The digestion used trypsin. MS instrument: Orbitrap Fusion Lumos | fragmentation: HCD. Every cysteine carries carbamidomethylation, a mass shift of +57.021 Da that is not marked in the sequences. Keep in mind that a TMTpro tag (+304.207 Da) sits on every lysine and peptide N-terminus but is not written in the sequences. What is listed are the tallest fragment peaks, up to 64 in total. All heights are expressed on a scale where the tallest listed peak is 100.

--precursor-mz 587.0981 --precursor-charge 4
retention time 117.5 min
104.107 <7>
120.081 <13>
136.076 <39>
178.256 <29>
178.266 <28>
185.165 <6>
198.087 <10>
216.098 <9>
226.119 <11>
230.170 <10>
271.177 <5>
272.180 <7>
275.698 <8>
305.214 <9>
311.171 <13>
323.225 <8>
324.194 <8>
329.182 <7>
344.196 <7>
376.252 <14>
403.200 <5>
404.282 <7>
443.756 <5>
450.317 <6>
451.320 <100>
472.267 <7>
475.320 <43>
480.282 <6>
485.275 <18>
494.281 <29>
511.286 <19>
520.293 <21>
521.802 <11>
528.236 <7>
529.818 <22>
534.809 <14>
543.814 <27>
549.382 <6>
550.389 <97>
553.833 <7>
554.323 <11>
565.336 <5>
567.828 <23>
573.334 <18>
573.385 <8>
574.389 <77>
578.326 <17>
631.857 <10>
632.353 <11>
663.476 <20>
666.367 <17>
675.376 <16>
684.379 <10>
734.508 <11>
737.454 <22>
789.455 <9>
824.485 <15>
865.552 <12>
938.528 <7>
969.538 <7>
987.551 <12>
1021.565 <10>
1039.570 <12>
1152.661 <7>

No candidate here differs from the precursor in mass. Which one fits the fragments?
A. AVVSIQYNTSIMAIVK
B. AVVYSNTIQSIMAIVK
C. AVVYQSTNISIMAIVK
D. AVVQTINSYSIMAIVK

Final answer: B, AVVYSNTIQSIMAIVK. Counting the matched b and y ions gives 9 for A, 14 for B, 10 for C and 9 for D.

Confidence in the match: almost certain
Ions assigned: y1+ at 451.320, y2+ at 550.389, y2++ at 275.698, y3+ at 663.476, y4+ at 734.508, y5+ at 865.552, y13++++ at 443.756, b1+ at 376.252, b2+ at 475.320, b3+ at 574.389, b4+ at 737.454, b5+ at 824.485, b6+ at 938.528, b7+ at 1039.570, b8+ at 1152.661, b7-H2O+ at 1021.565, internal NT-H2O at 198.087, internal NT at 216.098, internal NTI-H2O at 311.171, internal NTI at 329.182, internal SIMA at 403.200, imm Y at 136.076, tag ion at 305.214